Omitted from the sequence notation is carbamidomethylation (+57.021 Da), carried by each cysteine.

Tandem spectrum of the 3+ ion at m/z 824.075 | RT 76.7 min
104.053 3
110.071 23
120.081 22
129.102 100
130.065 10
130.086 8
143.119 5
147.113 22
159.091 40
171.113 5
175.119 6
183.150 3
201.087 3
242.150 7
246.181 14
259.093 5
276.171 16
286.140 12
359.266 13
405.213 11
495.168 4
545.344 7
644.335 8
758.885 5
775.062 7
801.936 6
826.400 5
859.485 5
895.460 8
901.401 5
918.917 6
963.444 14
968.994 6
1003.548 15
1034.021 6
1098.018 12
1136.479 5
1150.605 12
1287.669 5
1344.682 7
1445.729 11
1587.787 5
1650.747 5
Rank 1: FKEEFTTAATGHFGSGWAWLVK (prob. 99%)
Chemical formula: C118H164N28O31
Calculated monoisotopic mass: 2469.2117 Da
Intensity explained: 82%
Cleavages seen: 16 of 21
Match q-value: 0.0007
Fragment assignments: 110.071 [imm H], 120.081 [imm F], 129.102 [y1-18], 130.086 [y1-17], 147.113 [y1], 159.091 [imm W], 246.181 [y2], 259.093 [internal EE], 276.171 [b2], 359.266 [y3], 405.213 [b3], 545.344 [y4], 644.335 [y11^2+], 758.885 [y14^2+], 859.485 [y7], 895.460 [y17^2+], 918.917 [b17-18^2+], 963.444 [b18^2+], 968.994 [y18^2+], 1003.548 [y9], 1098.018 [y20^2+], 1150.605 [y10], 1287.669 [y11], 1344.682 [y12], 1445.729 [y13], 1587.787 [y15], 1650.747 [b16-18]

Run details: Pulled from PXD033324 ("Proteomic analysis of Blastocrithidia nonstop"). The sample: organism: Blastocrithidia nonstop; strain: p57; material: cells; extract: tryptic peptides (FASP). Protease for the digest: trypsin. Instrument and fragmentation method: LTQ Orbitrap Elite, HCD.